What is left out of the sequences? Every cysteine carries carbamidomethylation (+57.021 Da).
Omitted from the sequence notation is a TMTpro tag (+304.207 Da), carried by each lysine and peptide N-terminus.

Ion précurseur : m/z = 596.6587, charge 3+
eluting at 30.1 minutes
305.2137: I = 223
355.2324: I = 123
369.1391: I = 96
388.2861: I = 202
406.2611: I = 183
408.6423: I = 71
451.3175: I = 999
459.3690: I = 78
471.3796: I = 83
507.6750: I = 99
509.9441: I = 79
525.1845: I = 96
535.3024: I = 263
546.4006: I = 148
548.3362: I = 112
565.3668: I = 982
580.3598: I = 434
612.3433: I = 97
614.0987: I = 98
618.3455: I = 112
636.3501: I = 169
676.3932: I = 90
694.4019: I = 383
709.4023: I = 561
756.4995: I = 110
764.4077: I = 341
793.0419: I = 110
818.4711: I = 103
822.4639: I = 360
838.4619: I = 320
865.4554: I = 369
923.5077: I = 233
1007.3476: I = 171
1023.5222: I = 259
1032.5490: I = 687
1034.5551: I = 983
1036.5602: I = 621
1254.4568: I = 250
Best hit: TETQTTGAENK, 0.99
PTMs: only the fixed ones; Molecular formula: C62[13C]14H128N16[15N]4O28; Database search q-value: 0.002; Order not shown by the fragments: E9-N10
Fragment matches: {"intact tag": 305.2137, "b1": 406.2611, "y1": 451.3175, "b2": 535.3024, "y2-NH3": 548.3362, "b3-H2O": 618.3455, "b3": 636.3501, "y3-H2O": 676.3932, "y3": 694.4019, "b4": 764.4077, "y5": 822.4639, "b5": 865.4554, "y6": 923.5077, "b7": 1023.5222}

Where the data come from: The sample under study is from Homo sapiens. The sample: run type: fraction series; extract: whole proteome (no phospho-enrichment); tmt channels: vehicle (DMSO) or ALK inhibitor (AL1), monoculture or coculture with fibroblasts, 4 replicates each; fraction: 07. enzyme=trypsin. Instrument for these spectra: Q Exactive.